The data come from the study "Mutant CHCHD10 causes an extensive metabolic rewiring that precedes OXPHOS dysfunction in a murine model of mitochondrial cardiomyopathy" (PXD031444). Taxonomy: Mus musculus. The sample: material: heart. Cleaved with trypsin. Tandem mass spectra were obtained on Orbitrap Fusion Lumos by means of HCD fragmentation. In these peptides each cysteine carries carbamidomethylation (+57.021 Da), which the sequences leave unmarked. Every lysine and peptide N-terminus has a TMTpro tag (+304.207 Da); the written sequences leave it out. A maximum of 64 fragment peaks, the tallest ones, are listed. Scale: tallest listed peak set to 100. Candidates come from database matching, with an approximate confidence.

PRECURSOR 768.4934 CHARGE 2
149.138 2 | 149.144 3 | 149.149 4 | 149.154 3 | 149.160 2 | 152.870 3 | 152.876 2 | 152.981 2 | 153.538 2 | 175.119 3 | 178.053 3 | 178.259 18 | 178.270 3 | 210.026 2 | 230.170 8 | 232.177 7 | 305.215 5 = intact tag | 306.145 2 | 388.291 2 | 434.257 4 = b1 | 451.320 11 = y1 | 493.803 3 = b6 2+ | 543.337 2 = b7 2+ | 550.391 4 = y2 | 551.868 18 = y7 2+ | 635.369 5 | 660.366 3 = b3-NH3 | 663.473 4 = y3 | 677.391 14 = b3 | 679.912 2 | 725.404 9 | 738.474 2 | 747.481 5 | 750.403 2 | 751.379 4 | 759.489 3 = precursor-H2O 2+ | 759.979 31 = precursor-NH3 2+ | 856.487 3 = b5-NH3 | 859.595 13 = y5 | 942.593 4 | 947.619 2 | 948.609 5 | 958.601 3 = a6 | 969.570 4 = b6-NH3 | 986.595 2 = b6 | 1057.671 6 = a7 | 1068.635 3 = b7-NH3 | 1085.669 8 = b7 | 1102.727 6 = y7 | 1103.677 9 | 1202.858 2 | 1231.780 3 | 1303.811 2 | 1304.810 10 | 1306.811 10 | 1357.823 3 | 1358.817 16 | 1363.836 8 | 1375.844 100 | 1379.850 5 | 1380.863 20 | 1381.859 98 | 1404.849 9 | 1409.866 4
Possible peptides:
1. ESRPVIVK, confident, 98%
PTMs: only the fixed ones
Chemical formula: C57[13C]14H124N14[15N]4O18
Calculated mass: 1534.9692 Da
Error: +2.0 ppm
Bonds covered: 5 of 7
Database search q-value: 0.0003
From protein: Titin (Ttn, A2ASS6)
Residues: 22839-22846
Organism: Mus musculus